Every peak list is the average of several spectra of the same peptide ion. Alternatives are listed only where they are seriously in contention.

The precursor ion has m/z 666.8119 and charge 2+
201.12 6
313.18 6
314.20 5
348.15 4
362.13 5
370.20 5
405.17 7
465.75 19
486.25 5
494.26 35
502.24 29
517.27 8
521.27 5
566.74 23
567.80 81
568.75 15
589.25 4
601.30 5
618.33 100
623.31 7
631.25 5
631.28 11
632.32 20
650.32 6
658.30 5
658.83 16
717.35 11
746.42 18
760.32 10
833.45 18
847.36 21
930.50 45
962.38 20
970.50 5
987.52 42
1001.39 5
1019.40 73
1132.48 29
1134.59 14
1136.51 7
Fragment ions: y4 502.24; y5 631.28; y6 760.32; y7 847.36; y8 962.38; y9 1019.40; y10 1132.48; y10^2 566.74; b2 201.12; b3 314.20; b5 486.25; y9-18 1001.39
Proposed peptide: SLLGDSEEPEEK
P(correct): 99%
Modified residues: none | Elemental formula: C55H89N13O25 | Calculated mass: 1331.6093 Da | Share of listed intensity explained: 31% | Backbone bonds with an ion: 7 of 11 | Order taken from the database: S1-L2, P9-K12

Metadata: Derived from Zea mays. Precursor fragmentation: CID.